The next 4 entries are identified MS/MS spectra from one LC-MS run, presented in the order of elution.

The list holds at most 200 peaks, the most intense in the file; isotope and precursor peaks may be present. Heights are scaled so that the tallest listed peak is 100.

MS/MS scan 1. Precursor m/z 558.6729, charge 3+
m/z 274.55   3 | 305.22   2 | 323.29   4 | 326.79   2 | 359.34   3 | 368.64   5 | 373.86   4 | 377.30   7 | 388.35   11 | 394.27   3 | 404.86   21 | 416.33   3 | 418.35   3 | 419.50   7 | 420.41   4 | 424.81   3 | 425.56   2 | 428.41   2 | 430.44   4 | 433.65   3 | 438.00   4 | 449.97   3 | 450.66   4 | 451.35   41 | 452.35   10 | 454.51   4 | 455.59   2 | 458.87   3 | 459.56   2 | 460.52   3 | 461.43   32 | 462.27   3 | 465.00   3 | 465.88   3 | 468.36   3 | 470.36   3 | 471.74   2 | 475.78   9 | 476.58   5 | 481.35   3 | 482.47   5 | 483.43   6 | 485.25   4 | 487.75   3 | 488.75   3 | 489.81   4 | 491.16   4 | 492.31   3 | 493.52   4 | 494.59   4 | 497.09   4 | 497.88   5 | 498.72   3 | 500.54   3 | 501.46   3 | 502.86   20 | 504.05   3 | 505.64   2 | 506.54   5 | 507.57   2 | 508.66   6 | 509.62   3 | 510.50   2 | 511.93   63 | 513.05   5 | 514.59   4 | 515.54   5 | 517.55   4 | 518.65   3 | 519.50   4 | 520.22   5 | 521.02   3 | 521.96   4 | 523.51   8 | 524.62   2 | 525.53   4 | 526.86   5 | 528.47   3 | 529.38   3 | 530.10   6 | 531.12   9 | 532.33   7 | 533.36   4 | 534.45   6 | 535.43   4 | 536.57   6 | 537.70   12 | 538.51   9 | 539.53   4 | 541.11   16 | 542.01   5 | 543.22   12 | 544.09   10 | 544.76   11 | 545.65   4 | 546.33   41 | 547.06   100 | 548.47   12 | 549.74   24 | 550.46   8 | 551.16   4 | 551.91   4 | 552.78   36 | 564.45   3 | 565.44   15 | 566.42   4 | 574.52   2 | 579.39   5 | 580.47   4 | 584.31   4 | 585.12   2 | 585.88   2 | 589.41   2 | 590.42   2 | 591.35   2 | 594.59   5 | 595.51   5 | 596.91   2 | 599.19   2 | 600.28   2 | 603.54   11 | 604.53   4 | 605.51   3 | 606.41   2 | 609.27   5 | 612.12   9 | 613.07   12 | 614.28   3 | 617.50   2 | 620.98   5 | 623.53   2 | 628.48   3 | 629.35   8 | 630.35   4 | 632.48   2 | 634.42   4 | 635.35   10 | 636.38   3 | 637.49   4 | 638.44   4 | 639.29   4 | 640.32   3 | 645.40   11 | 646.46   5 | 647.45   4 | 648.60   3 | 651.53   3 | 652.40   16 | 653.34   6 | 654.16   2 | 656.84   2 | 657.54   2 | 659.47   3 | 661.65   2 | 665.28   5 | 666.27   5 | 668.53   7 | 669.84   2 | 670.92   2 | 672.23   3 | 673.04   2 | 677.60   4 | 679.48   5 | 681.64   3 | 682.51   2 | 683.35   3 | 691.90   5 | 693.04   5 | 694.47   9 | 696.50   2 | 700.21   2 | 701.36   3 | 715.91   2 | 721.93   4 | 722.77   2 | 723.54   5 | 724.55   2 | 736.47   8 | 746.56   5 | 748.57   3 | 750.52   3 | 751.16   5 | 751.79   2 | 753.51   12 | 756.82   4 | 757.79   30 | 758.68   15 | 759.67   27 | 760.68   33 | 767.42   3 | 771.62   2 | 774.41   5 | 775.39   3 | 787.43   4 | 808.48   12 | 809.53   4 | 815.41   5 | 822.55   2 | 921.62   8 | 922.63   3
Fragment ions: 404.86 [b(4)++] | 451.35 [y(1)] | 452.35 [y(1) 13C] | 461.43 [b(5)++] | 502.86 [b(6)-H2O++] | 511.93 [b(6)++] | 546.33 [b(7)-H2O++] | 552.78 [precursor-H2O+++] | 565.44 [y(2)] | 566.42 [y(2) 13C] | 603.54 [b(8)-H2O++] | 635.35 [y(3)-NH3] | 636.38 [y(3)-NH3 13C] | 645.40 [b(3)] | 646.46 [b(3) 13C] | 652.40 [y(3)] | 653.34 [y(3) 13C] | 736.47 [y(4)-NH3] | 753.51 [y(4)] | 808.48 [b(4)] | 809.53 [b(4) 13C] | 921.62 [b(5)] | 922.63 [b(5) 13C]
Proposed peptide: [TMTpro]-VIQYLTSNK[TMTpro]
ID confidence: firm
Formula: C64[13C]14H130N14[15N]4O21

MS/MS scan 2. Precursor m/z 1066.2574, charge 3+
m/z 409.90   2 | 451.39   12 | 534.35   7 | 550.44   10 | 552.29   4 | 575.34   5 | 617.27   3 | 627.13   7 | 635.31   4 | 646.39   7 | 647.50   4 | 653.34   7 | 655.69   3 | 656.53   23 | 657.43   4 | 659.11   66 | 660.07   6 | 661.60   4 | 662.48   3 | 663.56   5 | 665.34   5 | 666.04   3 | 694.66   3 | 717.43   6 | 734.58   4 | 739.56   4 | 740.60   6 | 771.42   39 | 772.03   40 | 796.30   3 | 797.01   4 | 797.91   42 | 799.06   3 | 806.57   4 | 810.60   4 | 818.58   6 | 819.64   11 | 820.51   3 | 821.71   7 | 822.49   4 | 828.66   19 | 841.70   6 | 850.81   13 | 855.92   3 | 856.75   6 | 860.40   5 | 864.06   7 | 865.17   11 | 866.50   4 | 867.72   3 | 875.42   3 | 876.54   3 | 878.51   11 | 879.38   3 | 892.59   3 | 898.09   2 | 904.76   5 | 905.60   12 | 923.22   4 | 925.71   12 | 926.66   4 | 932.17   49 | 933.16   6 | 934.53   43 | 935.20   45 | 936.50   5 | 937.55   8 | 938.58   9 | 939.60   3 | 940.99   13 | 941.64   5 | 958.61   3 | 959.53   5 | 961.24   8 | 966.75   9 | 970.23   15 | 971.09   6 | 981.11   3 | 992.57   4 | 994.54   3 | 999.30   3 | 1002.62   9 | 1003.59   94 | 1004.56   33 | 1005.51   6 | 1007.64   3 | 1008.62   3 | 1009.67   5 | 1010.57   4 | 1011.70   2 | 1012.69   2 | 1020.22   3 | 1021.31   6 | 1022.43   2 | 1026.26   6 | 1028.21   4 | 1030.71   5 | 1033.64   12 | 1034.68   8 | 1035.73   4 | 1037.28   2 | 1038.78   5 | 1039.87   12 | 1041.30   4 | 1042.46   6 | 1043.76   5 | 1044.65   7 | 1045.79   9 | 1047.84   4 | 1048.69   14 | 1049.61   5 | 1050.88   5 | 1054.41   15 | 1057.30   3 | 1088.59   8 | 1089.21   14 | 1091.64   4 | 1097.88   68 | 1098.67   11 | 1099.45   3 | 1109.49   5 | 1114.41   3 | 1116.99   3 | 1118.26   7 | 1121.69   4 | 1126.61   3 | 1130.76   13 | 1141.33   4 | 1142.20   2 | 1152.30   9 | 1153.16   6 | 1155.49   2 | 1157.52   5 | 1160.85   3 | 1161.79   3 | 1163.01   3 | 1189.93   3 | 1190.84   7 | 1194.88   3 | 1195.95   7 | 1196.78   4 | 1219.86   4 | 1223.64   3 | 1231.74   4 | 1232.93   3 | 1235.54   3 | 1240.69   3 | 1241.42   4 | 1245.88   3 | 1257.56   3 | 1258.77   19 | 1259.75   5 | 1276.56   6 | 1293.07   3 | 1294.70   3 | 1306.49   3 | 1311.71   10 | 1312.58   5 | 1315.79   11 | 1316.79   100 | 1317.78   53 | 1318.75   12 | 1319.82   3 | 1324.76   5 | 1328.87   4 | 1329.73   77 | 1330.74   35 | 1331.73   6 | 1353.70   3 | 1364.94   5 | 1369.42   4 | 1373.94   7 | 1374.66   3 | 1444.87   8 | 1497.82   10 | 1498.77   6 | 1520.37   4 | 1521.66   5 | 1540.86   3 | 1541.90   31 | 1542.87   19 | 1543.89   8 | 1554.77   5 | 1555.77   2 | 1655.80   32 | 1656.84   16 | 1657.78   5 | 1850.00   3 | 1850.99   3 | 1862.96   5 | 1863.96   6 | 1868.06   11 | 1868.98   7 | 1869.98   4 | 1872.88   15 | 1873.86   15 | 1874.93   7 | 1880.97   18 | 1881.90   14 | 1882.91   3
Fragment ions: 451.39 [y(1)] | 550.44 [y(2)] | 575.34 [b(4)] | 646.39 [b(5)] | 659.11 [y(10)++] | 663.56 [y(3)] | 717.43 [b(6)] | 734.58 [y(4)] | 771.42 [y(13)++] | 819.64 [b(17)-H2O++] | 828.66 [b(17)++] | 850.81 [y(15)++] | 875.42 [b(8)] | 905.60 [b(19)++] | 925.71 [y(17)-H2O++] | 932.17 [b(20)-H2O++] | 934.53 [y(17)++] | 938.58 [y(6)] | 939.60 [y(6) 13C] | 940.99 [b(20)++] | 970.23 [y(18)++] | 1003.59 [b(9)] | 1004.56 [b(9) 13C] | 1009.67 [y(7)] | 1010.57 [y(7) 13C] | 1097.88 [y(21)++] | 1258.77 [b(12) or b(27)-H2O++] | 1311.71 [y(26)++ or b(13)-H2O] | 1316.79 [y(10)] | 1317.78 [y(10) 13C] | 1329.73 [b(13)] | 1330.74 [b(13) 13C] | 1444.87 [y(12)] | 1497.82 [b(15)] | 1498.77 [b(15) 13C] | 1541.90 [y(13)] | 1542.87 [y(13) 13C] | 1554.77 [b(16)] | 1555.77 [b(16) 13C] | 1655.80 [b(17)] | 1656.84 [b(17) 13C] | 1868.06 [y(17)] | 1868.98 [y(17) 13C] | 1880.97 [b(20)] | 1881.90 [b(20) 13C]
Proposed peptide: [TMTpro]-GAAAAATGQPGTAPAGTPGAPPLAGM[Oxidation]AIVK[TMTpro]
ID confidence: firm
Formula: C128[13C]14H236N34[15N]4O42S

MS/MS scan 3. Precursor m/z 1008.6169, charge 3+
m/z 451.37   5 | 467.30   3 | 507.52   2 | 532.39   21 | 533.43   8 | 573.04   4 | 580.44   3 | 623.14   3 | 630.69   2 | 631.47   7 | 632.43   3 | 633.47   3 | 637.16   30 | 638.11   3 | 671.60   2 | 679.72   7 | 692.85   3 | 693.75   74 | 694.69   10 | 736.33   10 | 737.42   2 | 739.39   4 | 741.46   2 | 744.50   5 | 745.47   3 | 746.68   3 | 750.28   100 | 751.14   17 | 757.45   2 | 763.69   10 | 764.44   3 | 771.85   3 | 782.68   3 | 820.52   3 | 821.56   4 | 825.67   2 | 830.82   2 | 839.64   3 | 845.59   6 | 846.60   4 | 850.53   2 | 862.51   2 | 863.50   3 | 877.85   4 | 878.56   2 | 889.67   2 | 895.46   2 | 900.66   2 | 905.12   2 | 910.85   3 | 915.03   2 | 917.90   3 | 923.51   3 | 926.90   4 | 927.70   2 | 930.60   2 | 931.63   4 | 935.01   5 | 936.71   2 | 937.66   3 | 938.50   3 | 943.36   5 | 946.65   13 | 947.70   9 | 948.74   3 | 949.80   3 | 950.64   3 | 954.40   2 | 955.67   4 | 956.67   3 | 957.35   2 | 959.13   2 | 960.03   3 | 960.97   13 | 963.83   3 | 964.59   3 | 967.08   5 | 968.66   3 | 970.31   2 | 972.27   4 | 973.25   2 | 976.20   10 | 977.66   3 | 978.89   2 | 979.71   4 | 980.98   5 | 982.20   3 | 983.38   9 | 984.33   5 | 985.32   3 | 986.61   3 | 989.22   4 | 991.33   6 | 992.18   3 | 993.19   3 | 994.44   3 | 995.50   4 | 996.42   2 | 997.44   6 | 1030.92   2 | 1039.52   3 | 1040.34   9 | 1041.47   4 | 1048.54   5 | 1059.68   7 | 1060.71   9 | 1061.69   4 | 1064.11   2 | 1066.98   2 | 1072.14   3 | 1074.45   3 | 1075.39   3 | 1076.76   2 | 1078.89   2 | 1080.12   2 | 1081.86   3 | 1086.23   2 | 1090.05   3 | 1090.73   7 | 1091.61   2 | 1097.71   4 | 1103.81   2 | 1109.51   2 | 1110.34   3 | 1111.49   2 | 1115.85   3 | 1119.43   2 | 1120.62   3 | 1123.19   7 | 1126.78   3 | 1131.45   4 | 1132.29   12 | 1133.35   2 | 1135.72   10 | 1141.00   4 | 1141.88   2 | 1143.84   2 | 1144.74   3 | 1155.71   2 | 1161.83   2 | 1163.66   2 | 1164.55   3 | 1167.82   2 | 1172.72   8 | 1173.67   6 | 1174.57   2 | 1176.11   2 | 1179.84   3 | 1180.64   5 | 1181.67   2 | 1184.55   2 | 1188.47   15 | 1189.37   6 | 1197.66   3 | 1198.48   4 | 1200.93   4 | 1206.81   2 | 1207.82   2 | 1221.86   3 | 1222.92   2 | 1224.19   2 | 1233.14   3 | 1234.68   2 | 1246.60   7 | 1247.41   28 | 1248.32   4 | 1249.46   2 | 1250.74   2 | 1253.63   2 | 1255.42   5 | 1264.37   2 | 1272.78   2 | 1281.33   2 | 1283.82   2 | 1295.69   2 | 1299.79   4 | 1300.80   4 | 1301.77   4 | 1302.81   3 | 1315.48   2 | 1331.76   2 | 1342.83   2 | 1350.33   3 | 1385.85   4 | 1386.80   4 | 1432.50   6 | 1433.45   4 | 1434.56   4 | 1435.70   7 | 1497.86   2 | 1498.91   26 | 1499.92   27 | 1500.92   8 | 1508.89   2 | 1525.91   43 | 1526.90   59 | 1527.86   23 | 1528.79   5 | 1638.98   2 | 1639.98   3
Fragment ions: 532.39 [y(4)] | 533.43 [y(4) 13C] | 631.47 [y(5)] | 632.43 [y(5) 13C] | 637.16 [b(5)++] | 693.75 [b(6)++] | 744.50 [y(6)] | 745.47 [y(6) 13C] | 750.28 [b(7)++] | 763.69 [y(13)++] | 845.59 [y(7)] | 850.53 [b(2)] | 946.65 [y(8)] | 947.70 [y(8) 13C] | 983.38 [b(11)++] | 1059.68 [y(9)] | 1144.74 [b(4)] | 1172.72 [y(10)] | 1173.67 [y(10) 13C] | 1188.47 [b(15)-H2O++] | 1272.78 [b(5)] | 1385.85 [b(6)] | 1498.91 [b(7)] | 1499.92 [b(7) 13C] | 1525.91 [y(13)] | 1638.98 [y(14)]
Proposed peptide: [TMTpro]-K[TMTpro]LYMQLIPQQLLTTLVPLFR
ID confidence: firm
Formula: C131[13C]14H241N29[15N]4O33S

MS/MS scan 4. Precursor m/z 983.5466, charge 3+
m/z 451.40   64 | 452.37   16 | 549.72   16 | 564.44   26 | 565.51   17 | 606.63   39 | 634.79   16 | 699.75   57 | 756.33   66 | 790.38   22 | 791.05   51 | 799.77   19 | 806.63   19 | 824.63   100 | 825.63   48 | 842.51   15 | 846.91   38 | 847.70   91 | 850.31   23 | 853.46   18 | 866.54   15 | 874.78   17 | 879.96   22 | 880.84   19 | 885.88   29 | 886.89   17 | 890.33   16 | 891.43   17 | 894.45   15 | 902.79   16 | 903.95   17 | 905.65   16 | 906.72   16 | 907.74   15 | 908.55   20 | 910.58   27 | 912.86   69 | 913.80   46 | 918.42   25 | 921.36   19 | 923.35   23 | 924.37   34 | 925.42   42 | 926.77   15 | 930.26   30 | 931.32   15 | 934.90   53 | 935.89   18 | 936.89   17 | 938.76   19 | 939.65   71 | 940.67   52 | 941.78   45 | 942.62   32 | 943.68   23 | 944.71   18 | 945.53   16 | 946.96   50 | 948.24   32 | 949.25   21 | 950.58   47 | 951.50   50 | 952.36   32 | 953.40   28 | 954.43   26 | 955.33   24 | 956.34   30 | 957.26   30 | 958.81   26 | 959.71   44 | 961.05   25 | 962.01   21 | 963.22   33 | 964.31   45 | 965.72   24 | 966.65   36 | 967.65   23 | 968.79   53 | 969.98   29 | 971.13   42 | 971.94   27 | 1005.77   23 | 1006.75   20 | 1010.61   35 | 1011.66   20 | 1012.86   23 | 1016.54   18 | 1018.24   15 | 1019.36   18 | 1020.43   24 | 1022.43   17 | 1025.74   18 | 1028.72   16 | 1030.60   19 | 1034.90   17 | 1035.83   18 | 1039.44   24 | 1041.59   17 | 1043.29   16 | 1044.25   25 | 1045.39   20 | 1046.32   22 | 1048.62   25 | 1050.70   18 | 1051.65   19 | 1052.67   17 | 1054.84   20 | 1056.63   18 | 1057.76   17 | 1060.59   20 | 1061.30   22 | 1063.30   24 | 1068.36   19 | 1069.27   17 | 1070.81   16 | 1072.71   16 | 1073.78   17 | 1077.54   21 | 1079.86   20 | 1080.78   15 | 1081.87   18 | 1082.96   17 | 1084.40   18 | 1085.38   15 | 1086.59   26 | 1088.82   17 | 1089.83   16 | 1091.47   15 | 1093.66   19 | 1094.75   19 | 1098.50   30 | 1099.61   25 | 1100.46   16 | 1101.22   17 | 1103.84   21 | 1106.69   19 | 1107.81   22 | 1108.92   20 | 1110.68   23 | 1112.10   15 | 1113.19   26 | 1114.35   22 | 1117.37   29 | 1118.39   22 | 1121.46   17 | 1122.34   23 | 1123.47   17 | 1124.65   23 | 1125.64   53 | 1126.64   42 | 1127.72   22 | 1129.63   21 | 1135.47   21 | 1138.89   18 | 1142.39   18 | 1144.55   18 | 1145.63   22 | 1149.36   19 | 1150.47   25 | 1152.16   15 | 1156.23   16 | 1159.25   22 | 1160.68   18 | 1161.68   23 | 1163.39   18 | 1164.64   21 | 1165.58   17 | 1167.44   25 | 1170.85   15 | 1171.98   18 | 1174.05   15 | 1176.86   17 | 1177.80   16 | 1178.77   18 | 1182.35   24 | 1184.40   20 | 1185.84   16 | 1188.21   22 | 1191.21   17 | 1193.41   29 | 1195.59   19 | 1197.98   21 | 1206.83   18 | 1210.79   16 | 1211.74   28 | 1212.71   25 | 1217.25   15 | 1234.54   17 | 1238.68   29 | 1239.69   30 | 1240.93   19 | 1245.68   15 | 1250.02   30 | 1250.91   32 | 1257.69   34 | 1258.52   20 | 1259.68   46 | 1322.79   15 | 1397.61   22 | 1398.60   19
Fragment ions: 451.40 [y(1)] | 452.37 [y(1) 13C] | 564.44 [y(2)] | 699.75 [b(10)++] | 756.33 [b(11)++] | 824.63 [y(4)] | 825.63 [y(4) 13C] | 912.86 [b(14)++] | 939.65 [y(5)] | 940.67 [y(5) 13C] | 951.50 [b(6)] | 952.36 [b(6) 13C] | 1005.77 [b(16)++] | 1010.61 [y(6)] | 1011.66 [y(6) 13C] | 1063.30 [b(17)++] | 1125.64 [y(7)] | 1126.64 [y(7) 13C] | 1211.74 [b(8)] | 1212.71 [b(8) 13C] | 1238.68 [y(8)] | 1250.02 [b(20)++]
Proposed peptide: [TMTpro]-VESLAM[Oxidation]FLGELSLIDADPYLK[TMTpro]
ID confidence: good
Formula: C123[13C]14H220N24[15N]4O40S

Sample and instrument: In terms of species, the sample is from Homo sapiens. Proteins were cut into peptides with trypsin. The fragmentation method was CID, and the measurements were made on Orbitrap Fusion Lumos. Fragments were measured at unit resolution, so match them within 0.5 m/z.